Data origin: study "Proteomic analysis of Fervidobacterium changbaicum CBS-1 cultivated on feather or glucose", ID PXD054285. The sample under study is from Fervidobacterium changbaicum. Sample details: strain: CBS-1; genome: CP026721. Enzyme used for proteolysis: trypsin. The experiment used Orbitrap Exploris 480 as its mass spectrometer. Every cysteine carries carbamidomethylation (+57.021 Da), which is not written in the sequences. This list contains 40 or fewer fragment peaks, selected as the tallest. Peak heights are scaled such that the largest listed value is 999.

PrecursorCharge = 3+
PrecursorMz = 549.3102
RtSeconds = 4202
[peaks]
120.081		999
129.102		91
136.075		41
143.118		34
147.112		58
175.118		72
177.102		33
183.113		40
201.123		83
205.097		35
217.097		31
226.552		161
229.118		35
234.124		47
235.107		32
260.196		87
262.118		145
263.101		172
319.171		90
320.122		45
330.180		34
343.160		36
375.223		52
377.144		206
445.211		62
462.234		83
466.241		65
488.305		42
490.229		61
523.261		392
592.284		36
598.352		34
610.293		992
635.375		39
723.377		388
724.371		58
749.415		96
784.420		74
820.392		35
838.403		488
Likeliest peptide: KLVEQEGINFIDLK (98%)
Modified residues: none; Intensity explained: 29%; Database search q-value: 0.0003; From protein: Type I glutamate--ammonia ligase (glnA, A0ABX5QTI6); Species: Fervidobacterium changbaicum; Specificity: one end was not made by the enzyme
Fragment assignments: 120.081 is imm. F | 129.102 is y1-H2O | 147.112 is y1 | 260.196 is y2 | 375.223 is y3 | 488.305 is y4 | 490.229 is NFID internal | 598.352 is b5 | 635.375 is y5 | 749.415 is y6 | 784.420 is b7